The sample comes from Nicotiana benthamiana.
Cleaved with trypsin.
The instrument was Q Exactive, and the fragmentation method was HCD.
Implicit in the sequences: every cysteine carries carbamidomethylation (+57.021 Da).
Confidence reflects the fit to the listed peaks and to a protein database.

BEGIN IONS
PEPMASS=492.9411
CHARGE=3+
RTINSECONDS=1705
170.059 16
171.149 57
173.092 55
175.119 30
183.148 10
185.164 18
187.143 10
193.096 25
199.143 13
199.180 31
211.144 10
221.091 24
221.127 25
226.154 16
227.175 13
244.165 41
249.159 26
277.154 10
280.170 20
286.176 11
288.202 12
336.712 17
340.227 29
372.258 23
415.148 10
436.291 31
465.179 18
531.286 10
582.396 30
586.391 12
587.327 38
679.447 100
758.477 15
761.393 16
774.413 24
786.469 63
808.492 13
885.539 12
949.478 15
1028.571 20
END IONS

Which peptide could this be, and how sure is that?
TALYGYEPPIKPK [near certain]

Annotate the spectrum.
{"244.165": "y2 +PK", "372.258": "y3 +K", "582.396": "y5 +PI", "679.447": "y6 +P", "340.227": "y6++", "808.492": "y7 +E", "1028.571": "y9 +GY", "173.092": "b2 +TA", "286.176": "b3 +L", "226.154": "y2-H2O", "436.291": "int PPIK"}